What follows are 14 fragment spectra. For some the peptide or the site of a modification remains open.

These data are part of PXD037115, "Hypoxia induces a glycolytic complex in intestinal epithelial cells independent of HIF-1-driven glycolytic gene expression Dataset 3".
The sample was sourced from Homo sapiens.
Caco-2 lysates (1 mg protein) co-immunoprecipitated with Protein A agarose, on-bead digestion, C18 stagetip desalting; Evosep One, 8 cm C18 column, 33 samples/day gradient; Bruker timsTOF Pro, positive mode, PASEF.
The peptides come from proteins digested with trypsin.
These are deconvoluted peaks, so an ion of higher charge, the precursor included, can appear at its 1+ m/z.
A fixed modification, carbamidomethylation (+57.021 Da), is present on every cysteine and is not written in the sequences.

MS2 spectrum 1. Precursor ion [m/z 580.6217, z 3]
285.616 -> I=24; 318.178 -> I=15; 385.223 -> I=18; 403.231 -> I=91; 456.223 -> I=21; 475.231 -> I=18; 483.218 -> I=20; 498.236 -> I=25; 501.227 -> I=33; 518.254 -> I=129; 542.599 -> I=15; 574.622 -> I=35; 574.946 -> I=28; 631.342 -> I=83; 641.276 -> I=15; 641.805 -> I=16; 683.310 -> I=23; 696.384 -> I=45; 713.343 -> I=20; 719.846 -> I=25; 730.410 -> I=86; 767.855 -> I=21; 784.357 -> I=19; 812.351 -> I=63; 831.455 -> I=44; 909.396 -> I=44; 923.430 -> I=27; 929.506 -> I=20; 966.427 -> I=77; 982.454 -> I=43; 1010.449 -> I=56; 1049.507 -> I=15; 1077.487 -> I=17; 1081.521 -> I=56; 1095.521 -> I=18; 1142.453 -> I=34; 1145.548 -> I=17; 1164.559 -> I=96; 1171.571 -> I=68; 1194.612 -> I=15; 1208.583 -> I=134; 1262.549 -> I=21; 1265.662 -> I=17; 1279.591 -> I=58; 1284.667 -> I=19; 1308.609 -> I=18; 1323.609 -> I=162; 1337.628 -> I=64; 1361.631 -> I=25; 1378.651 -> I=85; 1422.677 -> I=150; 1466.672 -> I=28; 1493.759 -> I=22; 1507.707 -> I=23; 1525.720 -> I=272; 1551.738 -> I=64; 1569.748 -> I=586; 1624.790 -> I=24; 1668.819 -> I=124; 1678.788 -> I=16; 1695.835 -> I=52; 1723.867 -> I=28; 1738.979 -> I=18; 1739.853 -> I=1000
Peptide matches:
  AVFVDLEPTVIDEVR, carrying a calcium ion in place of two protons (+37.947 Da) at an undetermined site [good, 90%]
Explained peaks: b3 (318.178); y3-H2O (385.223); y3 (403.231); y4-NH3 (501.227); y4 (518.254); precursor-H2O^3+ (574.622); precursor-NH3^3+ (574.946); y5 (631.342); y6 (730.410); a7 (784.357); b7 (812.351); y7 (831.455); b8 (909.396); a9 (982.454); b9 (1010.449); y9-H2O (1077.487); y10 (1208.583); y11 (1323.609); b12 (1337.628); y12 (1422.677); b13 (1466.672); y13-H2O (1551.738); y13 (1569.748); y14 (1668.819); precursor (1739.853)

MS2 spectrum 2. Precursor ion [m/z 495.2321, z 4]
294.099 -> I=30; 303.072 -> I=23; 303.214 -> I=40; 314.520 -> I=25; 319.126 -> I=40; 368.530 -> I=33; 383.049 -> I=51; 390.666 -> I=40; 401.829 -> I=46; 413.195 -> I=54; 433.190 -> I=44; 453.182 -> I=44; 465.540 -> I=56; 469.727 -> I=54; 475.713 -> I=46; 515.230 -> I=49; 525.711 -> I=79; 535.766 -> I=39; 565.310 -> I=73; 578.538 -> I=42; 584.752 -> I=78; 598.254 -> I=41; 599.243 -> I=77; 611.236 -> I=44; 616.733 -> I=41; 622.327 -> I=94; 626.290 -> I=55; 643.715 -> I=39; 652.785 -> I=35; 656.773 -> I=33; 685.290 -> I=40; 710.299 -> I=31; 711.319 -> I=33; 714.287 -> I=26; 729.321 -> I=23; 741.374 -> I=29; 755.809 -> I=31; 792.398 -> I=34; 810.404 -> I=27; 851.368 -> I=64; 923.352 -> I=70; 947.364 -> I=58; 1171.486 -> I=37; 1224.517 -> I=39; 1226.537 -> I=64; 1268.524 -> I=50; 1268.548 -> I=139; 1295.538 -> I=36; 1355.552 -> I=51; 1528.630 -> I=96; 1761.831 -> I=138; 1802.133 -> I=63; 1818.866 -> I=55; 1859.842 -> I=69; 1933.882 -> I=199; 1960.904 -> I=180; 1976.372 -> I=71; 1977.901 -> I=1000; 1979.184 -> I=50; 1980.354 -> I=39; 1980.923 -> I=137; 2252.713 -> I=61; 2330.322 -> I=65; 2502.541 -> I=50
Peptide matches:
  TDLEKDIISDTSGDFRK plus a calcium ion in place of two protons (+37.947 Da), site not determined [good, 90%]
Explained peaks: y2 (303.214); y4 (565.310); b10^2+ (584.752); y5 (622.327); y16^3+ (626.290); y13^2+ (741.374); b14-H2O^2+ (755.809); y7-H2O (792.398); y7 (810.404); b14 (1528.630); y15 (1761.831); y16-NH3 (1859.842); precursor (1977.901)

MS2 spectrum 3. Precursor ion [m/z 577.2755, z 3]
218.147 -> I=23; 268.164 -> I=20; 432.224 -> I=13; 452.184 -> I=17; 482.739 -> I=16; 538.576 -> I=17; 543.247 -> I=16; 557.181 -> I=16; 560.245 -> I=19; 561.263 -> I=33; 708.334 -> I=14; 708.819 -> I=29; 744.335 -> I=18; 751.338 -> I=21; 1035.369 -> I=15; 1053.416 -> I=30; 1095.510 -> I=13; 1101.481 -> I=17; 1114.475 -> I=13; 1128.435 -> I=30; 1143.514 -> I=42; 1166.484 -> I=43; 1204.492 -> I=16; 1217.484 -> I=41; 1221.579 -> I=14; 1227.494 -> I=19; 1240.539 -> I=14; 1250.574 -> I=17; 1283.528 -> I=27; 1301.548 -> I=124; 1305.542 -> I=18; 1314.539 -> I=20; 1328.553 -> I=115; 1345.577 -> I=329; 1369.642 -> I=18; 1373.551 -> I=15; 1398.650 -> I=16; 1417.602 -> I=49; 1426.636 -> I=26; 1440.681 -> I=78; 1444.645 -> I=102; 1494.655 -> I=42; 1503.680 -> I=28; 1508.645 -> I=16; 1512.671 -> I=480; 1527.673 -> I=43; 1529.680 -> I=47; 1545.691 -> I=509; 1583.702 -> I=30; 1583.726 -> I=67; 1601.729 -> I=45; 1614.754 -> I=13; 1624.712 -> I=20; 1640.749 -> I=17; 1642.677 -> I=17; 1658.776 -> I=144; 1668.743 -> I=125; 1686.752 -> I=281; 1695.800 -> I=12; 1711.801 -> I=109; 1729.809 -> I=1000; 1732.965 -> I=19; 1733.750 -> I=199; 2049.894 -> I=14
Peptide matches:
  ALTVPELTQQMFDAK and a calcium ion in place of two protons (+37.947 Da), position not fixed by the fragments [good, 85%]
Explained peaks: y2 (218.147); b3-H2O (268.164); b11 (1250.574); y11-NH3 (1328.553); y11 (1345.577); y12-H2O (1426.636); y12 (1444.645); b13-H2O (1494.655); b13 (1512.671); y13-H2O (1527.673); y13 (1545.691); b14 (1583.702); y14 (1658.776); precursor (1729.809)

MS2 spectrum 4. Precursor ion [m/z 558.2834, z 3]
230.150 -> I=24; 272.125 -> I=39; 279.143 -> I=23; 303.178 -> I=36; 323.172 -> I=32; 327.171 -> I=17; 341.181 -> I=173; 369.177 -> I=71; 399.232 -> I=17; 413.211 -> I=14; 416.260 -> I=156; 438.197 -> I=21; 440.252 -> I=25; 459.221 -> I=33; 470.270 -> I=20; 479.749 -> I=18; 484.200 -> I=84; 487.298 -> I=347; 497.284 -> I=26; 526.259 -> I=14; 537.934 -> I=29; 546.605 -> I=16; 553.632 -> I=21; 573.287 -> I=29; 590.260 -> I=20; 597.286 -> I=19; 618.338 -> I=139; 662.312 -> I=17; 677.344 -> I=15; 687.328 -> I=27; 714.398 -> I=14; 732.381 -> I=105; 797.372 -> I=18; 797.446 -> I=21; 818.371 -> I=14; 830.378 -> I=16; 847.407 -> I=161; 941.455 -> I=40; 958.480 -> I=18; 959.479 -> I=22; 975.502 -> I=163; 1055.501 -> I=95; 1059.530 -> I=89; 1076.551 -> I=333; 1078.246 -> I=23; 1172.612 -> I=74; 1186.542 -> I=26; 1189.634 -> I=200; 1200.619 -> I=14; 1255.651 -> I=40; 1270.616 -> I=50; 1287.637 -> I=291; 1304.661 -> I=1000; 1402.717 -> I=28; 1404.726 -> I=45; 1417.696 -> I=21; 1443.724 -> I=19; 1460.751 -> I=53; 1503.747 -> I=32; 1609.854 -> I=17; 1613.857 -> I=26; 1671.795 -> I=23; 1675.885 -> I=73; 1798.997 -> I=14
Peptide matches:
  ET(-h2o)GVDLTKDNMALQR [fair, 70%]
  E(-h2o)TGVDLTKDNMALQR [speculative, 20%]
Positional isomers that this scan does not fully resolve.
Explained peaks for the first candidate: internal TK (230.150); internal GVD (272.125); y2 (303.178); a4 (341.181); b4 (369.177); y3-NH3 (399.232); y3 (416.260); internal TKDN (459.221); y4-NH3 (470.270); b5 (484.200); y4 (487.298); b6 (597.286); y5 (618.338); y6 (732.381); y7-NH3 (830.378); y7 (847.407); b9 (941.455); y8-NH3 (958.480); y8 (975.502); b10 (1055.501); y9-NH3 (1059.530); y9 (1076.551); y10-NH3 (1172.612); b11 (1186.542); y10 (1189.634); y11-NH3 (1287.637); y11 (1304.661); y13-NH3 (1443.724); y13 (1460.751)

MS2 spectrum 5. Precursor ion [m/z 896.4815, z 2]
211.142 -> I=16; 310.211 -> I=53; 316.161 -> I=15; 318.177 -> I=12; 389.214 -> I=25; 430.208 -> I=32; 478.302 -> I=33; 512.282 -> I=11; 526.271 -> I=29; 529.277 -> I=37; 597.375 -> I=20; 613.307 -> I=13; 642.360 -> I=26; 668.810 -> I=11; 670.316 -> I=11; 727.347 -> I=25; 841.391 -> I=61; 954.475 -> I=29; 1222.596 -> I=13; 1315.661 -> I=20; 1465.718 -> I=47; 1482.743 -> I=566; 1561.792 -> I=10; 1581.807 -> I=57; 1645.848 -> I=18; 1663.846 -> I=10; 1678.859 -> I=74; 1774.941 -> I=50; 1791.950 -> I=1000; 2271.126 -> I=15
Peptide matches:
  LPVPAFNVINGGSHAGNK [firm, 99%]
Explained peaks: b2 (211.142); b3 (310.211); y3 (318.177); y4 (389.214); internal PAFN (430.208); b5 (478.302); internal PVPAF (512.282); y5 (526.271); internal PAFNV (529.277); y6 (613.307); internal PAFNVI (642.360); y8 (727.347); y9 (841.391); y10 (954.475); y15-NH3 (1465.718); y15 (1482.743); y16 (1581.807); b17 (1645.848); y17 (1678.859); precursor (1791.950)

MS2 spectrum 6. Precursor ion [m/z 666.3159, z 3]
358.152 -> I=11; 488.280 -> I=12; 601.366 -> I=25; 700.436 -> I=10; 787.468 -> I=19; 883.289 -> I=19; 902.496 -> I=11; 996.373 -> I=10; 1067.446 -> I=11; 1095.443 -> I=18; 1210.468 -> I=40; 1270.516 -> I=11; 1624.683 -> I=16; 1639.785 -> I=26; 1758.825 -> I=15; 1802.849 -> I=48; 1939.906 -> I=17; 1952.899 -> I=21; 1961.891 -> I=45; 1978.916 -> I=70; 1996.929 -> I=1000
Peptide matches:
  GHYTEGAELVDSVLDVVR + a calcium ion in place of two protons (+37.947 Da) (site open) [good, 90%]
Explained peaks: b3 (358.152); y4 (488.280); y5 (601.366); y6 (700.436); y7 (787.468); b8 (883.289); y8 (902.496); b9 (996.373); a10 (1067.446); b10 (1095.443); b11 (1210.468); b15 (1624.683); y15 (1639.785); y16 (1802.849); y17 (1939.906); precursor (1996.929)

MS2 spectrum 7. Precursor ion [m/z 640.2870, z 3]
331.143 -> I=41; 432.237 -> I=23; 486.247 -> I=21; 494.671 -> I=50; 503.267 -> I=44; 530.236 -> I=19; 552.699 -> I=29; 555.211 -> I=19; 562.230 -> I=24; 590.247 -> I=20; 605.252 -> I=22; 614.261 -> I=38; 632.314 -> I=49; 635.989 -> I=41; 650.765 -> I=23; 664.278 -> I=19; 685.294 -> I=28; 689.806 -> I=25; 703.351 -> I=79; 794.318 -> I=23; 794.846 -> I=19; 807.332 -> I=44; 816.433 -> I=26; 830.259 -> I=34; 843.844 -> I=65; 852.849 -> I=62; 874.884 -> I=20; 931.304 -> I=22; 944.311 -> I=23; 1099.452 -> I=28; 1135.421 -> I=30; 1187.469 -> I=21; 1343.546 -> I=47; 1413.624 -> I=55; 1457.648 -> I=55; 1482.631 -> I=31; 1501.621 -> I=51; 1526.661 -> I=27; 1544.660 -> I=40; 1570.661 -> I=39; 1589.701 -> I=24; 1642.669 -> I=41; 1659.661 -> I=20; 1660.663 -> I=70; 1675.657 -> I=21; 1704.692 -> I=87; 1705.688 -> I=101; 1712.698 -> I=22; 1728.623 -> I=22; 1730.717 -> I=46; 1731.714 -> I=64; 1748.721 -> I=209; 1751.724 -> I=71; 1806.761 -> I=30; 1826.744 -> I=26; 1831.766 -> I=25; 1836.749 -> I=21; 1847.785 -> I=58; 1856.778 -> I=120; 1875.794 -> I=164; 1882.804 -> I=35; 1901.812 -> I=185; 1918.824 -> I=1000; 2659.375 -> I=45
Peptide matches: unidentified

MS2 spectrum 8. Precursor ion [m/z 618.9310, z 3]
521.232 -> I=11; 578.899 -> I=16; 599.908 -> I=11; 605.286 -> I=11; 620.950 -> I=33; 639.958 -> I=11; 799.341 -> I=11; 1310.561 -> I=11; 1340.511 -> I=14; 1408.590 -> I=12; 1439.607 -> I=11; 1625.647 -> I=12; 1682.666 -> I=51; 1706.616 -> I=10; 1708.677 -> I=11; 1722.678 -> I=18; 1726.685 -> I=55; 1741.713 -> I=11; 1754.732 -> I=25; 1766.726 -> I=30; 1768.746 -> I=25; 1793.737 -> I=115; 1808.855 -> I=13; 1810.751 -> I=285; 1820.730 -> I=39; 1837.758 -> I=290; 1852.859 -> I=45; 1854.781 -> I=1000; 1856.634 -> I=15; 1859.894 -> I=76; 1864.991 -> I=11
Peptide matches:
  KGTDIMYTGTLDCWR plus a calcium ion in place of two protons (+37.947 Da), site not determined [tentative, 40%]
Explained peaks: y3 (521.232); y10 (1340.511); y14-H2O (1708.677); y14 (1726.685); precursor (1854.781)

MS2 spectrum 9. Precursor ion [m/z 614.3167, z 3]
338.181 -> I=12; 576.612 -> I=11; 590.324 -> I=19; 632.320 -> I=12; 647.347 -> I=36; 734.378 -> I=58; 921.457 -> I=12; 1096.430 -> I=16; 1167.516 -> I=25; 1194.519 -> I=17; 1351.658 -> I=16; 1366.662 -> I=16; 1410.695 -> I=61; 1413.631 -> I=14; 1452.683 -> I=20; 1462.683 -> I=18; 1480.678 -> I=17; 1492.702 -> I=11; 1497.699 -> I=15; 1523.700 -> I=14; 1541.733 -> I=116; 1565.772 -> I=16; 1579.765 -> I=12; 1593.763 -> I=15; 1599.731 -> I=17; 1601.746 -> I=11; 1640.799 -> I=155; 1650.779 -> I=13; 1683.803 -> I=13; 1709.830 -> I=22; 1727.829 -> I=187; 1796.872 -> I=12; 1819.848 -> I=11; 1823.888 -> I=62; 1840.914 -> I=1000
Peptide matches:
  ISVMGGEQAANVLATITK with a potassium ion in place of a proton (+37.956 Da) (unlocalised) [tentative, 40%]
Explained peaks: y17^3+ (576.612); y14 (1410.695); a15 (1452.683); b15 (1480.678); y15 (1541.733); a16 (1565.772); b16 (1593.763); y16 (1640.799); y17-H2O (1709.830); y17 (1727.829); precursor (1840.914)

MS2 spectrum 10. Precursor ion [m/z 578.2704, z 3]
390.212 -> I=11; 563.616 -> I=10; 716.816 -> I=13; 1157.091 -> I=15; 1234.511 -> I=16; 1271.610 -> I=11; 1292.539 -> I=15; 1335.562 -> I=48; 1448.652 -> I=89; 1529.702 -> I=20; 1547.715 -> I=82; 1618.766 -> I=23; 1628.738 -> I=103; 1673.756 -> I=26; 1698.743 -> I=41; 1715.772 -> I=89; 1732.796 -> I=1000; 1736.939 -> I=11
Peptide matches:
  NAVITVPAYFNDSQR with a calcium ion in place of two protons (+37.947 Da); the site is not settled [tentative, 40%]
Explained peaks: y3 (390.212); y10 (1234.511); y11 (1335.562); y12 (1448.652); y13-H2O (1529.702); y13 (1547.715); y14 (1618.766); precursor (1732.796)

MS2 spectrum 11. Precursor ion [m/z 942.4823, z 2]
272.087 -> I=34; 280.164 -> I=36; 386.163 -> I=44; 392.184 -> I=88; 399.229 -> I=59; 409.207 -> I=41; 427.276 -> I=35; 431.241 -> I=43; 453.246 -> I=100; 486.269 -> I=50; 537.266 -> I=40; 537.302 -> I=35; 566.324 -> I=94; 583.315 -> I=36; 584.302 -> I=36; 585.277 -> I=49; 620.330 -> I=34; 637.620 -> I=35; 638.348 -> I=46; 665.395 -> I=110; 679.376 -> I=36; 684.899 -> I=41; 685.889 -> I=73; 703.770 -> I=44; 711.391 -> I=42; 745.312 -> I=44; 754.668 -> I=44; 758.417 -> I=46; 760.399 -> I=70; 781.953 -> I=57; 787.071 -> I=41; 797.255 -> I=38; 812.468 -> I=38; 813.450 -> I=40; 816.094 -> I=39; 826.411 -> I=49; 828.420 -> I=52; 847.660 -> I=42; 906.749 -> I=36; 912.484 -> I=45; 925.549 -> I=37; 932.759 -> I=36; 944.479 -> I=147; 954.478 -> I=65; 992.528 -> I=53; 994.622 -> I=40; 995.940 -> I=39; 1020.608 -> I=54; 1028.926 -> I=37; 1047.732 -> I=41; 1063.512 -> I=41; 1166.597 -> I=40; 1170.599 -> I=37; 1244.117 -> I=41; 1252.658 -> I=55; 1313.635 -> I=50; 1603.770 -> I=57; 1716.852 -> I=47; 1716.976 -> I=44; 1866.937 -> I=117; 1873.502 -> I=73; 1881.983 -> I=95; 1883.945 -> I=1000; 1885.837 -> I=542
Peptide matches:
  PAINGIVFLVDCADHSR [fair, 70%]
Explained peaks: b5 (453.246); b6 (566.324); y5 (585.277); b7 (665.395); y6 (745.312); b8 (812.468); b9 (925.549); precursor (1883.945)

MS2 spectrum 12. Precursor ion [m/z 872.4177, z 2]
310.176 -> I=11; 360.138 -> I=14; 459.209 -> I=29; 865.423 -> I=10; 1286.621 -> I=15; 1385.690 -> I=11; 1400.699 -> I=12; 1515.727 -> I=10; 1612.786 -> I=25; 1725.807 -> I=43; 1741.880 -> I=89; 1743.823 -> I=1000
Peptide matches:
  MPDGQFKDISLSDYK [good, 90%]
Explained peaks: y2 (310.176); y12 (1400.699); y13 (1515.727); y14 (1612.786); precursor (1743.823)

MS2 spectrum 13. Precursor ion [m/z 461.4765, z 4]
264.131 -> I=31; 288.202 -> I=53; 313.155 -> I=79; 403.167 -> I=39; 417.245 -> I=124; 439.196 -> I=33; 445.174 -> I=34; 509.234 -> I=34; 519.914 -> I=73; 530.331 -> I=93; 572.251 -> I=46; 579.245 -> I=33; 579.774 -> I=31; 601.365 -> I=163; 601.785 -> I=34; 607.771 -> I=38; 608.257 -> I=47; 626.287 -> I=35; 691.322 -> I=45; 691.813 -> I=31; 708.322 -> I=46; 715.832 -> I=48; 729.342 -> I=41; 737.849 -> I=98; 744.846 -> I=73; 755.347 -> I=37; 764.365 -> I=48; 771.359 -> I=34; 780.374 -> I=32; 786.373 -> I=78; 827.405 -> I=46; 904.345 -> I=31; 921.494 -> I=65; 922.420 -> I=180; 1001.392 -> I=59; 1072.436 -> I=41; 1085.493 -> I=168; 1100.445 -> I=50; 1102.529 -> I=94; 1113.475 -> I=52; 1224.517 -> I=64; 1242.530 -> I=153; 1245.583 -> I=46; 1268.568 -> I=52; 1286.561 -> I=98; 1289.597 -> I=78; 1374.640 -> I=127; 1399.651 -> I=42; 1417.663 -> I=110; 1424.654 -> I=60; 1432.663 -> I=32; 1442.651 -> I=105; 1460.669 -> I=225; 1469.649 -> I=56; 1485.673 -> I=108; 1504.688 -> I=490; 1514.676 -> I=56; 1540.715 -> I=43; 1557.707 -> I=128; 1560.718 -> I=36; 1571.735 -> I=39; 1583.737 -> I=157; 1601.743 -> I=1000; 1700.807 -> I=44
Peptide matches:
  AAVPSGASTGIYEALELR, carrying a calcium ion in place of two protons (+37.947 Da) at an undetermined site [good, 90%]
Explained peaks: y2 (288.202); y3 (417.245); y4 (530.331); y5 (601.365); y10^2+ (601.785); b13-H2O (1224.517); b13 (1242.530); y11 (1289.597); y13-H2O (1399.651); y13 (1417.663); y14 (1504.688); y15-H2O (1583.737); y15 (1601.743); y16 (1700.807)

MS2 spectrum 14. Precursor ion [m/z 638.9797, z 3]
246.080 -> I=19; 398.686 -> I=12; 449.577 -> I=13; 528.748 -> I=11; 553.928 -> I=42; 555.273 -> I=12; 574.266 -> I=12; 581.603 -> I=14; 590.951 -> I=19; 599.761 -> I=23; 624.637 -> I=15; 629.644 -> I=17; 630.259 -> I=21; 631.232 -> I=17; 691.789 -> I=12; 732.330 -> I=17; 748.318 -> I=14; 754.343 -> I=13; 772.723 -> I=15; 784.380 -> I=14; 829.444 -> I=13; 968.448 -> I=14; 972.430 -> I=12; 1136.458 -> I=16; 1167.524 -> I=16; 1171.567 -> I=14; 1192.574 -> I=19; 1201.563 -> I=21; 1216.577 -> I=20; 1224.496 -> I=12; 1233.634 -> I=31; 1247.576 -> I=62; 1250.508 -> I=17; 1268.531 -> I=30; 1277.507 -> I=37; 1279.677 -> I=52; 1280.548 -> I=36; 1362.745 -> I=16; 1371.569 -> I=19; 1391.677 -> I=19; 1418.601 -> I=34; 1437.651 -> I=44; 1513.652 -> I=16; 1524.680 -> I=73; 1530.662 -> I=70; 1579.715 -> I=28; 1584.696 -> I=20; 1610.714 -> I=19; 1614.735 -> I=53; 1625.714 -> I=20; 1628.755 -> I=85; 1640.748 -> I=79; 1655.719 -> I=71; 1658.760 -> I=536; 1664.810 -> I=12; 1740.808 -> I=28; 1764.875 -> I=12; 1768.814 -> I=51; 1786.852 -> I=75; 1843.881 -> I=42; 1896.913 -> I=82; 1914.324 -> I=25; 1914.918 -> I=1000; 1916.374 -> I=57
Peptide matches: unassigned